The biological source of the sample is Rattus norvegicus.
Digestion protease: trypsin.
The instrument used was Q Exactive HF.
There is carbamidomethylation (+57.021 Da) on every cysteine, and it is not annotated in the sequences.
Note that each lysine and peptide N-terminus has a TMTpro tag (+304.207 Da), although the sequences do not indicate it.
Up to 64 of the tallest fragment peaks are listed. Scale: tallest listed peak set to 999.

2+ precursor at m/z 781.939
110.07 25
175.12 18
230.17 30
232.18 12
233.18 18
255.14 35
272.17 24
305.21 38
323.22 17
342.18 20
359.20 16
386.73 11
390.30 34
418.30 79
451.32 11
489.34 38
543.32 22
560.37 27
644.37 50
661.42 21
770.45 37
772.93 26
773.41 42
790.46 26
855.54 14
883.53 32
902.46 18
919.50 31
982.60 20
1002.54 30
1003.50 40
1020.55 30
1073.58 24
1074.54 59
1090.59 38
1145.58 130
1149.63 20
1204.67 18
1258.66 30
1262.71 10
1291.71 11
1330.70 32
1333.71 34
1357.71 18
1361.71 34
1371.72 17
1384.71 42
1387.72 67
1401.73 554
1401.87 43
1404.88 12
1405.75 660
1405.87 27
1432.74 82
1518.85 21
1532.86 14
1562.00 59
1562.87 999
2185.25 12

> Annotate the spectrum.
175.12 (y1+ +R); 272.17 (y2+ +P); 359.20 (y3+ +S); 543.32 (y5+ +AI); 644.37 (y6+ +T); 773.41 (y7+ +E); 902.46 (y8+ +E); 1003.50 (y9+ +T); 1074.54 (y10+ +A); 1145.58 (y11+ +A); 418.30 (b1+ +L); 489.34 (b2+ +A); 560.37 (b3+ +A); 661.42 (b4+ +T); 790.46 (b5+ +E); 919.50 (b6+ +E); 1020.55 (b7+ +T); 1204.67 (b9+ +AI); 1291.71 (b10+ +S); 255.14 (y2-NH3+); 342.18 (y3-NH3+); 1002.54 (b7-H2O+); 1073.58 (b8-H2O+); 390.30 (a1+); 772.93 (precursor-H2O++); 1562.87 (precursor+); 305.21 (intact tag)

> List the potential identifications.
LAATEETAISPR (prob. 0.99)

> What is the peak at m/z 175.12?
m/z 175.12, ion y1+, the last residue (R), charge 1+.

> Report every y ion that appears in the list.
y1, y2, y3, y5, y6, y7, y8, y9, y10 and y11.

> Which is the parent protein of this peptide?
PAXX, non-homologous end joining factor (Paxx, A0A0G2QC22), residues 161 to 172; it is shared, with other genes numbering 1.

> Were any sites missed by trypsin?
No missed sites.